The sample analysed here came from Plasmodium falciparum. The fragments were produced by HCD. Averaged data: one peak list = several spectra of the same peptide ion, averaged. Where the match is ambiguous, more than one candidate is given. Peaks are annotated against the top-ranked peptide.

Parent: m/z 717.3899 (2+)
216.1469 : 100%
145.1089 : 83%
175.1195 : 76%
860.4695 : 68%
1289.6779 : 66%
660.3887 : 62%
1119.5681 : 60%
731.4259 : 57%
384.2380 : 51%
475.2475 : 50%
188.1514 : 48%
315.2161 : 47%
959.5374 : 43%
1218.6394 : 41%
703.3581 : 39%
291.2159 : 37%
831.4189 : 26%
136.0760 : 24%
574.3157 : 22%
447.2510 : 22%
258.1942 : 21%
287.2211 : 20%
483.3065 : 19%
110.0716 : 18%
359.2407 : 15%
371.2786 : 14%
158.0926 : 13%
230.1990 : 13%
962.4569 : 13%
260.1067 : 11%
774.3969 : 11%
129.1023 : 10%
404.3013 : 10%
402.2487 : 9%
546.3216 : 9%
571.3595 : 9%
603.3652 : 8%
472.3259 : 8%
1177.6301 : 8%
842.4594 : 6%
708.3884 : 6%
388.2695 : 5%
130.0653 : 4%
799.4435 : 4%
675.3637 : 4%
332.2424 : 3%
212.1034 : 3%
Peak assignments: 175.1195: y1+ +R; 359.2407: y3+ +AL; 472.3259: y4+ +I; 603.3652: y5+ +M; 660.3887: y6+ +G; 731.4259: y7+ +A; 860.4695: y8+ +E; 959.5374: y9+ +V; 1119.5681: y10+ +C[Carbamidomethyl]; 1218.6394: y11+ +V; 216.1469: b1+ +[iTRAQ4plex]-A; 315.2161: b2+ +V; 475.2475: b3+ +C[Carbamidomethyl]; 574.3157: b4+ +V; 703.3581: b5+ +E; 774.3969: b6+ +A; 831.4189: b7+ +G; 962.4569: b8+ +M; 158.0926: y1-NH3+; 842.4594: y8-H2O+; 188.1514: a1+; 287.2211: a2+; 447.2510: a3+; 546.3216: a4+; 675.3637: a5+; 708.3884: precursor-H2O++; 260.1067: int VC[Carbamidomethyl]; 145.1089: tag ion
Plausible peptides:
- [iTRAQ4plex]-AVC[Carbamidomethyl]VEAGMIALR - 99%
Formula: C58[13C]3H108N17[15N]O17S2
Monoisotopic mass: 1432.7652 Da